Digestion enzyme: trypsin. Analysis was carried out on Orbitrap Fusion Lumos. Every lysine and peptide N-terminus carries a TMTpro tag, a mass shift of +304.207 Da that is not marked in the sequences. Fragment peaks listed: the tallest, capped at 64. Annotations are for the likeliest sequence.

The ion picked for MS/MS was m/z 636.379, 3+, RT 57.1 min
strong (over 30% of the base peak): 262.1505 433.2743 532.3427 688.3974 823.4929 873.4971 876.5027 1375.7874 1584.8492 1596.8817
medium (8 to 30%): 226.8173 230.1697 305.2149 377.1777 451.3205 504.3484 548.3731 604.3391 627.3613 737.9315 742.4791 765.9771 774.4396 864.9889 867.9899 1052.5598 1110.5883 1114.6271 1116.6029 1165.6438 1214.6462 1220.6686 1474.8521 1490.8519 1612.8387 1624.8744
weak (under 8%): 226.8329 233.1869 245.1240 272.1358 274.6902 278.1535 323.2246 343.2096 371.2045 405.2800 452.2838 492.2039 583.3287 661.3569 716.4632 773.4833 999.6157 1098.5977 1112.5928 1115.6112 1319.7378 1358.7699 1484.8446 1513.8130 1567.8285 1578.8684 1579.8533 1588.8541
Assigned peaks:
245.1240 → y2-NH3
262.1505 → y2
305.2149 → intact tag
377.1777 → y3
405.2800 → a1
433.2743 → b1
452.2838 → int(PILQ)
492.2039 → y4
504.3484 → a2
532.3427 → b2
583.3287 → y7(2+)
688.3974 → y9(2+)
737.9315 → y10(2+)
742.4791 → b4
765.9771 → b8(2+)
823.4929 → b9(2+)
999.6157 → int(PILQKD)
1052.5598 → y6
1165.6438 → y7
1358.7699 → y9-NH3
1375.7874 → y9
1474.8521 → y10
Ranking: {"QVPILQKDDSR": 0.99}
Elemental formula: C71[13C]14H145N19[15N]4O25 | Monoisotopic mass: 1906.1133 Da | Intensity explained: 44% | Bonds covered: 7 of 10 | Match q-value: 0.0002 | Stretches of unproven order: P3-I4, Q6-K7, S10-R11